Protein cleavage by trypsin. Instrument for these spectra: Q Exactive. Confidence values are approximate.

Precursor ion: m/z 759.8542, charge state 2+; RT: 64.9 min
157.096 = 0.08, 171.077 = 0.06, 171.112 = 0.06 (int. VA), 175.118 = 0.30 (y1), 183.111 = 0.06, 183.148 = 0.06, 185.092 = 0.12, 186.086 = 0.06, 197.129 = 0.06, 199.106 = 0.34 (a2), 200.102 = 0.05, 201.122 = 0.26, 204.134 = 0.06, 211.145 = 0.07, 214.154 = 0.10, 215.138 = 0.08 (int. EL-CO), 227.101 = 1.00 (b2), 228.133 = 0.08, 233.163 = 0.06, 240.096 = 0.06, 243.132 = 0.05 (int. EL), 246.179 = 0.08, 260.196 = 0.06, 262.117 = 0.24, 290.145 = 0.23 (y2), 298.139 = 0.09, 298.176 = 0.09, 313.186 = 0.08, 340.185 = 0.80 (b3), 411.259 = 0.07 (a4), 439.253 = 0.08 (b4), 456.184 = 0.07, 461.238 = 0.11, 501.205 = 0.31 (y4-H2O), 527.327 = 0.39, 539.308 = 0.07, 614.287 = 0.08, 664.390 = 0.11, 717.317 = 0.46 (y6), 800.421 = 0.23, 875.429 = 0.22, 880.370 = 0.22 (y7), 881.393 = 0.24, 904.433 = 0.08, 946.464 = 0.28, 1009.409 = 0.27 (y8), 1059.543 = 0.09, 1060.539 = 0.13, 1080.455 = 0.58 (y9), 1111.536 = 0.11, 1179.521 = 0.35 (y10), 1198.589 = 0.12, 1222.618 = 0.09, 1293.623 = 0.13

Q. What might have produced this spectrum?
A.
  PELVAEYPTNDDR, 0.99